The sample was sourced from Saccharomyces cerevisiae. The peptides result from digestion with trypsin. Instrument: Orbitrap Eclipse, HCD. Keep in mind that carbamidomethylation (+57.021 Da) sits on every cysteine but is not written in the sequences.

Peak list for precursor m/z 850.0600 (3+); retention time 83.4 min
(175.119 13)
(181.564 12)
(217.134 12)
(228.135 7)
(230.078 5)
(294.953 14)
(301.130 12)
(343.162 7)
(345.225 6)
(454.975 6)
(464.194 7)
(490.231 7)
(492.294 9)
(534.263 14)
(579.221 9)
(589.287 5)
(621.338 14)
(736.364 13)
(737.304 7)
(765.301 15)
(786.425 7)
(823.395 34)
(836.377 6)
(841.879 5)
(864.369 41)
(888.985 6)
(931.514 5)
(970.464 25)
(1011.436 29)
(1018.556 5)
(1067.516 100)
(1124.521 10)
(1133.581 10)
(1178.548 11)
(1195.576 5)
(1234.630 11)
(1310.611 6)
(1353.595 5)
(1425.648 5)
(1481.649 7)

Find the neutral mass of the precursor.
2547.158 Da, found by subtracting 1.00728 from the m/z and multiplying the difference by 3.

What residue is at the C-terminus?
R, arginine.

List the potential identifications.
YHYDWVFLNDQPFSDEFK[+42.0106]R
Estimated confidence: 0.99
Other possibilities: none

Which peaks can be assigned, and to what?
175.119 → y1 +R
345.225 → y2 +K[+42.0106]
492.294 → y3 +F
621.338 → y4 +E
736.364 → y5 +D
823.395 → y6 +S
970.464 → y7 +F
1067.516 → y8 +P
534.263 → y8^2+
1195.576 → y9 +Q
1310.611 → y10 +D
301.130 → b2 +YH
464.194 → b3 +Y
579.221 → b4 +D
765.301 → b5 +W
864.369 → b6 +V
1011.436 → b7 +F
1124.521 → b8 +L
1353.595 → b10 +ND
1481.649 → b11 +Q
1178.548 → y9-NH3
589.287 → y9-H2O^2+
737.304 → a5
836.377 → a6
228.135 → internal LN
230.078 → internal ND
343.162 → internal LND
490.231 → internal FLND

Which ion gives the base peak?
m/z 1067.516 is labelled y8, which refers to the last 8 residues (PFSDEFKR), charge 1+.

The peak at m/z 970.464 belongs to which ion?
m/z 970.464: y7, the last 7 residues (FSDEFKR), charge 1+.

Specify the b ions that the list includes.
b2, b3, b4, b5, b6, b7, b8, b10 and b11.

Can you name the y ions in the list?
y1, y2, y3, y4, y5, y6, y7, y8, y9 and y10.